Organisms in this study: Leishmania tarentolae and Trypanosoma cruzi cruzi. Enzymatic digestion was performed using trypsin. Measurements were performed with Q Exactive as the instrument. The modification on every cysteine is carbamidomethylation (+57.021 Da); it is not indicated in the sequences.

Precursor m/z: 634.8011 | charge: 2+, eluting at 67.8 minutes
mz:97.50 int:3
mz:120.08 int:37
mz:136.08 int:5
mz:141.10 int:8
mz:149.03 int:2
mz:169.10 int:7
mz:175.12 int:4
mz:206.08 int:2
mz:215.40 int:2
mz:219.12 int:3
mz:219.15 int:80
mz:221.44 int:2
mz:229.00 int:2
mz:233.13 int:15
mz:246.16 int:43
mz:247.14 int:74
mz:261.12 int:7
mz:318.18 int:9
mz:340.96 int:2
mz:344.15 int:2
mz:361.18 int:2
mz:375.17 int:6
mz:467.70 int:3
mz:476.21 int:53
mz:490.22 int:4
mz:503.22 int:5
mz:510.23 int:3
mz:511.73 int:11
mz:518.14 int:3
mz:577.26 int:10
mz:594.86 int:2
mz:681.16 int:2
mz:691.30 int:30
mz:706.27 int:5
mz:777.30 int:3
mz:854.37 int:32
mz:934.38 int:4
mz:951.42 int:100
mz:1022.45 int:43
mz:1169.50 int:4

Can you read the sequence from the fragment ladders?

The precursor is at m/z 634.8011, its charge is 2+, and its neutral mass is 1267.588 Da.

y series, read from the C-terminus, starting from water plus a proton (19.018):
y1 175.12: +156.10 = R
y2 246.16: +71.04 = A
y3 361.18: +115.02 = D
y4 490.22: +129.04 = E
y5 577.26: +87.04 = S
y6 691.30: +114.04 = N
y7 854.37: +163.07 = Y
y8 951.42: +97.05 = P
y9 1022.45: +71.03 = A
From the final y ion to the whole peptide (MH+): 246.14 = possibly F + V

b ions in order from the N-terminus, measured from a proton (1.007):
b2 247.14: +246.13 = possibly F + V
b3 318.18: +71.04 = A

What the steps support is [246.13]APYNSEDAR; they leave the rest open.

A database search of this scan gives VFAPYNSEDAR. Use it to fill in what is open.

246.13: VF, 246.137 by calculation
Its calculated mass is 1267.583 Da, and the precursor gives 1267.588.

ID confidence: confident, 99%
Ions assigned:
120.08  F immonium
136.08  Y immonium
141.10  internal AP-CO
169.10  internal AP
175.12  y1
219.15  a2
233.13  internal PY-CO
246.16  y2
247.14  b2
261.12  internal PY
318.18  b3
344.15  y3-NH3
361.18  y3
375.17  internal PYN
467.70  y8-NH3(2+)
476.21  y8(2+)
490.22  y4
503.22  y9-NH3(2+)
511.73  y9(2+)
577.26  y5
691.30  y6
706.27  internal PYNSED
854.37  y7
934.38  y8-NH3
951.42  y8
1022.45  y9